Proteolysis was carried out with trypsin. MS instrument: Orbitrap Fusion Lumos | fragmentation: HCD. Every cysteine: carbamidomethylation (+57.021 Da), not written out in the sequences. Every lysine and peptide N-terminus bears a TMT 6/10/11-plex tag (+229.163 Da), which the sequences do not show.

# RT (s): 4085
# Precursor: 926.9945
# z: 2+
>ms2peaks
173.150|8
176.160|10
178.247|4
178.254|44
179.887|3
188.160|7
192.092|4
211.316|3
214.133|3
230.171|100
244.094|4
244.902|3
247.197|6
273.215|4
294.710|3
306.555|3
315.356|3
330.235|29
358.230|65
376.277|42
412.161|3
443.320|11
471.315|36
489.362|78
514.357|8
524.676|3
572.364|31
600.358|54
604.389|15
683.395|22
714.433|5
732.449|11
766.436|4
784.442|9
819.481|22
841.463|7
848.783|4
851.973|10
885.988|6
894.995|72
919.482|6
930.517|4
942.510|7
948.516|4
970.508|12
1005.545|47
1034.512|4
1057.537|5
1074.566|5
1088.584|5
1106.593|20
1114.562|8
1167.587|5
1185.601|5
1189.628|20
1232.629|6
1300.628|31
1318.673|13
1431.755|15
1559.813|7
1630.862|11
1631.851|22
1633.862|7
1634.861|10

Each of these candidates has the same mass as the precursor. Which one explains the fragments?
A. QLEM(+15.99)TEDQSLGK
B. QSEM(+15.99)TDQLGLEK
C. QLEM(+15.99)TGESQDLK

QLEM(+15.99)TGESQDLK, labeled C.

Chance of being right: 0.99
Annotated peaks: {"tag ion": 230.171, "internal QD": 244.094, "a1": 330.235, "b1": 358.230, "y1": 376.277, "a2": 443.320, "b2": 471.315, "y2": 489.362, "a3": 572.364, "b3": 600.358, "y3": 604.389, "b4-CH4SO": 683.395, "y4-H2O": 714.433, "y4": 732.449, "b5-CH4SO": 784.442, "y5": 819.481, "b6-CH4SO": 841.463, "precursor-CH4SO 2+": 894.995, "y6-H2O": 930.517, "y6": 948.516, "b7-CH4SO": 970.508, "y7": 1005.545, "b7": 1034.512, "b8-CH4SO": 1057.537, "y8-H2O": 1088.584, "y8": 1106.593, "b9-CH4SO": 1185.601, "y9-CH4SO": 1189.628, "b10-CH4SO": 1300.628, "y10-CH4SO": 1318.673, "y11-CH4SO": 1431.755}